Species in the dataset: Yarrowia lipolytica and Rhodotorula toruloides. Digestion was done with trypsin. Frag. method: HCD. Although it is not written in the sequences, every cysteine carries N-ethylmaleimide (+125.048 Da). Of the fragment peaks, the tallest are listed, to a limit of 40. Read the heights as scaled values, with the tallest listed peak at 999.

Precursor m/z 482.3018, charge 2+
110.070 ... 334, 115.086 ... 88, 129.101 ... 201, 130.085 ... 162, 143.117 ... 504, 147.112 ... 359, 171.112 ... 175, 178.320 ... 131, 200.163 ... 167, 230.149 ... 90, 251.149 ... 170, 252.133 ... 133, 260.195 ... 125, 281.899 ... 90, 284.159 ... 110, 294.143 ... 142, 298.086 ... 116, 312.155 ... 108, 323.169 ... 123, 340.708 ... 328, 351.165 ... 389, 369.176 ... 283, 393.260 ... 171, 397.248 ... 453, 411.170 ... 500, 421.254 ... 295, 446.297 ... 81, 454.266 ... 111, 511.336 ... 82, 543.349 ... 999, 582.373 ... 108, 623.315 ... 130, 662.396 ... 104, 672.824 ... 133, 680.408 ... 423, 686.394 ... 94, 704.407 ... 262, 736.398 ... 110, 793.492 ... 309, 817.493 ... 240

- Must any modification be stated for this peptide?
  No, there is none to report.

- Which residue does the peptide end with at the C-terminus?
  Lysine (K).

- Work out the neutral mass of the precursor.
  962.589 Da, the result of (m/z minus 1.00728) times 2.

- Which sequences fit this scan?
  GILHPSVLK
How sure: firm

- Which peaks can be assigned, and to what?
  y1	147.112
y2	260.195
y4	446.297
y5	543.349
y6	680.408
y6++	340.708
y7	793.492
y7++	397.248
b2	171.112
b4	421.254
b7	704.407
b8	817.493
y1-H2O	129.101
y1-NH3	130.085
y6-H2O	662.396
b7-H2O	686.394
a2	143.117
a4	393.260
internal LH	251.149
internal PSV	284.159
imm. H	110.070

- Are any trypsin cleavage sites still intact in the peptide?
  Zero.

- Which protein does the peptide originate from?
  phenylalanine--tRNA ligase (FGENESH: predicted gene_3.437, A0A0K3CC46, Rhodotorula toruloides), residues 1109 to 1117; the same sequence is also encoded elsewhere (other genes: 3).

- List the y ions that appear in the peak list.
  y1, y2, y4, y5, y6 and y7.

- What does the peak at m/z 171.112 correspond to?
  The ion observed at m/z 171.112 is b2. It represents the first 2 residues (GI), charge 1+.